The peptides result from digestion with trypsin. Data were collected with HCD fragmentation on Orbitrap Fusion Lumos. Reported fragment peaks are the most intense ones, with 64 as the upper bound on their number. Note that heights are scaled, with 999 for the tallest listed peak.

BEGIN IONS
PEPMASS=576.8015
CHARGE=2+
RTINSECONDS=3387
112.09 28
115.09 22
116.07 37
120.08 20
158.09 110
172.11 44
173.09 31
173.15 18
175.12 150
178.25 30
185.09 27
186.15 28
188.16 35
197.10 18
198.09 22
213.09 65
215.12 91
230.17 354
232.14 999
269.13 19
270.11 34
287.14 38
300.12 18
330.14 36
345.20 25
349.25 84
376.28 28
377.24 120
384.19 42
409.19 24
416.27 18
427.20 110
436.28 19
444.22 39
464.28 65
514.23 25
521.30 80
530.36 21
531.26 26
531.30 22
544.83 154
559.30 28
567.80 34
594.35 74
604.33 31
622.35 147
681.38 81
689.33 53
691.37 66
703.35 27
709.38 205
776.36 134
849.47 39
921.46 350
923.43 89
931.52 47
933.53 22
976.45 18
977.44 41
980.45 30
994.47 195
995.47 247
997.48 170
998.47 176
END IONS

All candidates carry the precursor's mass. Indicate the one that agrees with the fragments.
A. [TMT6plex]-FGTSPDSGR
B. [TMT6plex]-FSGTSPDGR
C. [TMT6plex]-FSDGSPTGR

B

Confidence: 99%
Annotated peaks:
y2: 232.14
intact tag: 230.17
b7: 921.46
b5: 709.38
y1: 175.12
b4: 622.35
y8: 776.36
b1: 377.24
y4-NH3: 427.20
y1-NH3: 158.09
y2-NH3: 215.12
a1: 349.25
a5: 681.38
b3: 521.30
a4: 594.35
b5-H2O: 691.37
int PD: 213.09
b2: 464.28
y7: 689.33
y4: 444.22
y3-NH3: 330.14
int PDG: 270.11
prec-H2O(2+): 567.80
b4-H2O: 604.33
R-NH3 immonium: 112.09
int SP: 185.09
y5: 531.26
y5-NH3: 514.23
F immonium: 120.08
a2: 436.28
int SPD: 300.12